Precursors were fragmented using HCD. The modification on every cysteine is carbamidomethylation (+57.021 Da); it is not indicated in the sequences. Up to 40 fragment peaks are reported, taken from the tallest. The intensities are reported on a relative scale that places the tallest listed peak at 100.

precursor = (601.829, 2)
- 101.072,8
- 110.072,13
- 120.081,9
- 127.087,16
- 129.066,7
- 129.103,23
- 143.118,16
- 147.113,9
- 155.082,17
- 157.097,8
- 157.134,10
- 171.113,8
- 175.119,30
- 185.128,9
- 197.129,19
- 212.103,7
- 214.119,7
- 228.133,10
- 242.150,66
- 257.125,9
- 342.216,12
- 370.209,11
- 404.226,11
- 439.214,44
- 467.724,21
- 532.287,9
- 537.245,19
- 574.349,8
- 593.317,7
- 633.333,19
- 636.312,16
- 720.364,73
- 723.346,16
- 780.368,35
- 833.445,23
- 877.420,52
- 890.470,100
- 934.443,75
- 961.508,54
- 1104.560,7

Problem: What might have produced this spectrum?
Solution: GALAGLSTQGTAR
Chance of being right: 99%

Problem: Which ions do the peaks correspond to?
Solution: 890.470 = y9, 720.364 = y7, 242.150 = b3, 961.508 = y10, 175.119 = y1, 833.445 = y8, 633.333 = y6, 143.118 = int. GL-CO, 342.216 = a5, 404.226 = y4, 370.209 = b5, 157.134 = int. AL-CO, 185.128 = int. AL, 532.287 = y5, 171.113 = int. GL, 101.072 = a2, 593.317 = parent-NH3²⁺, 129.066 = b2
Likely also present: VGIGPGSVCTTR/2 at m/z 602.31, with 157.097 = b2, 537.245 = y4, 636.312 = y5, 723.346 = y6, 780.368 = y7, 877.420 = y8, 934.443 = y9